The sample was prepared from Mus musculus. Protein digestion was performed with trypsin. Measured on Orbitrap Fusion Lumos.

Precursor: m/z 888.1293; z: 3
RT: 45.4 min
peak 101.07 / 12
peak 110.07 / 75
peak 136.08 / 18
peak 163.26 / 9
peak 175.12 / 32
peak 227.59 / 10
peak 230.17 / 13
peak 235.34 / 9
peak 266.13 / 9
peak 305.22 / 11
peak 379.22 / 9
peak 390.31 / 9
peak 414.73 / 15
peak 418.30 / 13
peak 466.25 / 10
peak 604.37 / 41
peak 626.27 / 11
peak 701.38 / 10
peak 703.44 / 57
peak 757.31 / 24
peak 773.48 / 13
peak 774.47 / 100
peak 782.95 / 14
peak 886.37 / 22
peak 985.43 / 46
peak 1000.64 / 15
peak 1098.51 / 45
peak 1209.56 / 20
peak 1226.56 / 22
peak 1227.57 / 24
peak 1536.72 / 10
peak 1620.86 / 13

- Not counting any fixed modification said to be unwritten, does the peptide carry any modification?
  Yes. What should be reported: a TMTpro tag on the N-terminus and carbamidomethylation on C17.

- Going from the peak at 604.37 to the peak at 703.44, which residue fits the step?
  The peaks are 99.07 apart, matching valine (V) with residue mass 99.07.

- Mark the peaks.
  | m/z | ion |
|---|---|
| 175.12 | y(1) |
| 466.25 | y(3) |
| 626.27 | y(4) |
| 757.31 | y(5) |
| 886.37 | y(6) |
| 985.43 | y(7) |
| 1098.51 | y(8) |
| 1226.56 | y(9) |
| 418.30 | b(1) |
| 604.37 | b(3) |
| 703.44 | b(4) |
| 774.47 | b(5) |
| 1000.64 | b(7) |
| 782.95 | b(12)++ |
| 1209.56 | y(9)-NH3 |
| 390.31 | a(1) |
| 266.13 | HQ internal |
| 101.07 | immonium Q |
| 110.07 | immonium H |
| 136.08 | immonium Y |
| 305.22 | intact tag |
| 1227.57 | y(9) isotope |

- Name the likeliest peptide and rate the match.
  [+304.2071]-LGEVALLQGNHQIVEMC[+57.0215]YQR (confidence 90%)

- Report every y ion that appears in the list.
  y1, y3, y4, y5, y6, y7, y8 and y9.